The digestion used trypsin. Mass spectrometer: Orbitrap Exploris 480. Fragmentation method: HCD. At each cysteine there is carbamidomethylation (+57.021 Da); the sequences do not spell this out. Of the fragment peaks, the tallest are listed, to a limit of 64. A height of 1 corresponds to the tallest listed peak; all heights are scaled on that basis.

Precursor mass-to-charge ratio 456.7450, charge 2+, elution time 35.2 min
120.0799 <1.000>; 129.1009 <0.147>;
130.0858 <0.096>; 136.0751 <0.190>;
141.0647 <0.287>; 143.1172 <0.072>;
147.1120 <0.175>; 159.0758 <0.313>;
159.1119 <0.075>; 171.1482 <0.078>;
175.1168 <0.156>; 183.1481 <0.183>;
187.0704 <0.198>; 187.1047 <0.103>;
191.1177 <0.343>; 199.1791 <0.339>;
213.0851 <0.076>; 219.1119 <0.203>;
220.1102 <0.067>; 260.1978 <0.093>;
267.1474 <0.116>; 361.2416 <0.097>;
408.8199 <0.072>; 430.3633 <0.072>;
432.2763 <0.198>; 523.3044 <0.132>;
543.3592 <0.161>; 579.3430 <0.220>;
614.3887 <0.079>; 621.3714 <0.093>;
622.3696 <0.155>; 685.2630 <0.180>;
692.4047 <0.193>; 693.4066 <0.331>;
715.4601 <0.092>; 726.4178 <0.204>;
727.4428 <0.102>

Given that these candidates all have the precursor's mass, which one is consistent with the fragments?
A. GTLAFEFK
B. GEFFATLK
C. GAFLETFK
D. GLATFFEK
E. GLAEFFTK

(B)

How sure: 99%
Assigned peaks: Imm-F at 120.0799, y1-H2O at 129.1009, y1-NH3 at 130.0858, y1 at 147.1120, a2 at 159.0758, b2 at 187.0704, y2 at 260.1978, y3 at 361.2416, y4 at 432.2763, y5 at 579.3430, y6 at 726.4178